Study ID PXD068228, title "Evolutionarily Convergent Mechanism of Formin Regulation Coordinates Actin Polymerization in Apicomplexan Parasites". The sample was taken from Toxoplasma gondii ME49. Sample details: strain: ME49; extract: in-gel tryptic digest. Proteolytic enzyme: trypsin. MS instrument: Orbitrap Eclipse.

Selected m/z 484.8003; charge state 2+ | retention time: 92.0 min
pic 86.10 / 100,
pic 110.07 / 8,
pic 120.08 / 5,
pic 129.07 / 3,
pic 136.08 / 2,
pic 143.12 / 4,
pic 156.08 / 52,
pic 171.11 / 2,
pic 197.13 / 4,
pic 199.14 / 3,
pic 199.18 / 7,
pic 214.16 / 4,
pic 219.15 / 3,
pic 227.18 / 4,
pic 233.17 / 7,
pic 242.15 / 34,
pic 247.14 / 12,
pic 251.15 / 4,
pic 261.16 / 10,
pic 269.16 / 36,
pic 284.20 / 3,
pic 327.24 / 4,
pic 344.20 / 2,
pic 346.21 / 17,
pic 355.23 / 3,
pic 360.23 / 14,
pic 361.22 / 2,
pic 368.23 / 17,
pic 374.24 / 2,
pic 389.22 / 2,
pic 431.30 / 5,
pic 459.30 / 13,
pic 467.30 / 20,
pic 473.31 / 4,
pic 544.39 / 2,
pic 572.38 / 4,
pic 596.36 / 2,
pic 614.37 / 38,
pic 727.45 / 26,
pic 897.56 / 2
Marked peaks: {"86.10": "immonium L/I", "110.07": "immonium H", "120.08": "immonium F", "129.07": "b2", "143.12": "internal GI-28", "156.08": "y1", "171.11": "internal GI", "199.14": "internal VV", "199.18": "internal IL-28", "214.16": "a3", "219.15": "internal FV-28", "227.18": "internal IL", "233.17": "internal LF-28", "242.15": "b3", "247.14": "internal FV", "251.15": "y2-18", "261.16": "internal LF", "269.16": "y2", "284.20": "internal GIL", "327.24": "a4", "346.21": "internal FVV", "355.23": "b4", "360.23": "internal LFV", "368.23": "y3", "374.24": "internal ILF", "459.30": "internal LFVV", "467.30": "y4", "473.31": "internal ILFV", "614.37": "y5", "727.45": "y6", "897.56": "y8"}
Shortlist:
1. AGILFVVLH (99%)
PTMs: none | Elemental formula: C48H77N11O10 | Precursor error: +0.6 ppm | Explained intensity: 95% | Backbone bonds with an ion: 8 of 8 | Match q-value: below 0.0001 | Protein: Transmembrane protein (TGME49_299780, S8G1N9) | Neutral mass: 967.586 Da